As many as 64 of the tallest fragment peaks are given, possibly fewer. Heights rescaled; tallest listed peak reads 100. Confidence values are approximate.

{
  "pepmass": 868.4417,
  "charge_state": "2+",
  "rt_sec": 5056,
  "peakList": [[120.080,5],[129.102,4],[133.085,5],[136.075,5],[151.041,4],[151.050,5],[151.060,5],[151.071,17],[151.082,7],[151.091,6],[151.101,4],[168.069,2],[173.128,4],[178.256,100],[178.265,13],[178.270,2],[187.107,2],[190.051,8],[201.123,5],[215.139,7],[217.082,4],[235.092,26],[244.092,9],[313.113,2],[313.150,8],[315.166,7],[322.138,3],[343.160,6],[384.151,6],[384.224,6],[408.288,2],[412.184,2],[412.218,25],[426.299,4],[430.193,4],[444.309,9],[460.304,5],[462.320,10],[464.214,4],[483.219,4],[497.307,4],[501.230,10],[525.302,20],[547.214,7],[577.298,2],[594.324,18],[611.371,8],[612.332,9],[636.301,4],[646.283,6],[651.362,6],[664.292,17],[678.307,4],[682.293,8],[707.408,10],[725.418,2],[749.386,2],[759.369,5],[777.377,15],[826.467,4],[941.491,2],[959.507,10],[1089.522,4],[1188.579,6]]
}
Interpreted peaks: 235.092 [y2], 959.507 [y9], 244.092 [b3], 343.160 [b4], 430.193 [b5], 501.230 [b6], 664.292 [b7], 777.377 [b8], 1089.522 [b11], 1188.579 [b12], 217.082 [y2-H2O], 941.491 [y9-H2O], 412.184 [b5-H2O], 483.219 [b6-H2O], 646.283 [b7-H2O], 759.369 [b8-H2O], 315.166 [a4], 636.301 [a7], 749.386 [a8], 313.150 [int. PTN], 322.138 [int. SAY], 412.218 [int. PTNV], 525.302 [int. PTNVI], 612.332 [int. PTNVIS], 136.075 [immonium Y]
Hits: {"AGDVSAYIPTNVISITD": 0.99}
Modifications: none
Elemental formula: C76H122N18O28
Precursor mass error: +0.7 ppm
Intensity explained: 40%
Source protein: ATP synthase F(1) complex subunit alpha, mitochondrial (ATP5F1A, P25705)
Position in protein: 374-390
Precursor neutral mass: 1734.869 Da

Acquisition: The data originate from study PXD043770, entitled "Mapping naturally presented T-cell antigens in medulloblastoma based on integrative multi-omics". The analysed material came from Homo sapiens. Sample conditions: material: brain tumor tissue; clinical group: medulloblastoma; extract: HLA class II immunoprecipitation (Tü39 and L243). Data were acquired on peptides that had not been treated with a protease. For these measurements the instrument was Orbitrap Fusion Lumos and fragmentation was done by HCD.